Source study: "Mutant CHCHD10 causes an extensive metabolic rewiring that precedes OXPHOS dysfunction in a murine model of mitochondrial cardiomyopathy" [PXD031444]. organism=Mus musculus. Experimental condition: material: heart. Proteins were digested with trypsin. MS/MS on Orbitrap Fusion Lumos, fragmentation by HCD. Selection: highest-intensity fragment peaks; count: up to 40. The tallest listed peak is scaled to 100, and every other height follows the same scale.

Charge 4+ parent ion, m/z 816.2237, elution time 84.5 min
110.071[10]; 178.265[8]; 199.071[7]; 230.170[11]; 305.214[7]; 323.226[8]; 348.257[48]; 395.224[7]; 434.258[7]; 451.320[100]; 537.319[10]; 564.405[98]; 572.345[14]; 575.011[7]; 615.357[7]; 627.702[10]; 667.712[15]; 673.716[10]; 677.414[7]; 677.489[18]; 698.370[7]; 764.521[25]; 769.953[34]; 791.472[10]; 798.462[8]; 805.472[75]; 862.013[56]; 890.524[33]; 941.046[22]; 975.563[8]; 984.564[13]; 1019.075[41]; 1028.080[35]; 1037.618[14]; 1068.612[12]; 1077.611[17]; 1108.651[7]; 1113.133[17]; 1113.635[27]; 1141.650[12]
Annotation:
* 305.214 = cleaved tag
* 434.258 = b1
* 451.320 = y1
* 564.405 = y2
* 572.345 = b8++
* 677.414 = b10++
* 677.489 = y3
* 764.521 = y4
* 769.953 = b12++
* 805.472 = b13++
* 862.013 = b14++
* 890.524 = b15++
* 941.046 = b16++
* 975.563 = b17-H2O++
* 984.564 = b17++
* 1019.075 = b18-H2O++
* 1028.080 = b18++
* 1037.618 = y7
* 1068.612 = b19-H2O++
* 1077.611 = b19++
* 1108.651 = y8
* 1113.133 = b20++
* 1113.635 = b20++ 13C
* 1141.650 = b21++
Hits:
  (+304.21)-EVANAVVRPLGQALGTSSVAGSESLLK(+304.21) | 0.99
Explained intensity: 79%
Bonds covered: 17 of 26
Source protein: Ral GTPase-activating protein subunit beta (Ralgapb, Q8BQZ4)
Protein's organism: Mus musculus
Observed mass: 3260.866 Da
Order taken from the database: V2-R8, P9-L10, G11-Q12, S22-E23